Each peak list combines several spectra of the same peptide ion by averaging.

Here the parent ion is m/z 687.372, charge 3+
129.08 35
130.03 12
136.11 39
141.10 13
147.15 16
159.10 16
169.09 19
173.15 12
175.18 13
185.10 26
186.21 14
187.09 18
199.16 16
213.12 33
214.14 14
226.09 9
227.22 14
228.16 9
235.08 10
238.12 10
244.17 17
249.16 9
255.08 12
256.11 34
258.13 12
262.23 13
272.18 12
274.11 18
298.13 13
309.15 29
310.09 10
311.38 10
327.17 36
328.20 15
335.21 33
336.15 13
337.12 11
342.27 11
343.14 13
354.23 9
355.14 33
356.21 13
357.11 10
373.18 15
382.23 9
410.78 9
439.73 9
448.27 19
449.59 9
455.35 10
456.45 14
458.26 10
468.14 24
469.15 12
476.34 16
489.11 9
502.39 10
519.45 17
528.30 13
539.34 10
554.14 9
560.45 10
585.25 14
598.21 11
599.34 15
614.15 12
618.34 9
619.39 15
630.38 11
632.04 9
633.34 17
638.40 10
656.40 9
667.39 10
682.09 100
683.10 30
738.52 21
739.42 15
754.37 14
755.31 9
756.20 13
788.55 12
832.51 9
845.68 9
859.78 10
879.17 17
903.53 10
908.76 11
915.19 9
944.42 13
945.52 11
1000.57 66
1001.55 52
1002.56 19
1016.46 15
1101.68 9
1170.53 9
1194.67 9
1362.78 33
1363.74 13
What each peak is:
y1-18	129.08
y1	147.15
a2	159.10
b2-18	169.09
b2	187.09
y2-18	244.17
b3-18	256.11
y2	262.23
b3	274.11
b4-18	355.14
b4	373.18
y4	448.27
a5	458.26
y6	618.34
y13(2+)	633.34
y14(2+)	682.09
y15(2+)	738.52
y9	903.53
y10	1000.57
y10 M+1	1001.55
y12	1194.67
y14	1362.78
y14 M+1	1363.74
Sequence: EGSVIVIPAGHPTALVAGEDK, very high, 99%
Molecular formula: C91H150N24O30; Residues the ladder does not order: E1-G2, I5-V6, G10-H11, T13-L15, V16-A17, G18-E19

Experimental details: Sample organism: Zea mays. Fragmentation method: HCD. Fragment m/z values are accurate only to about 0.5.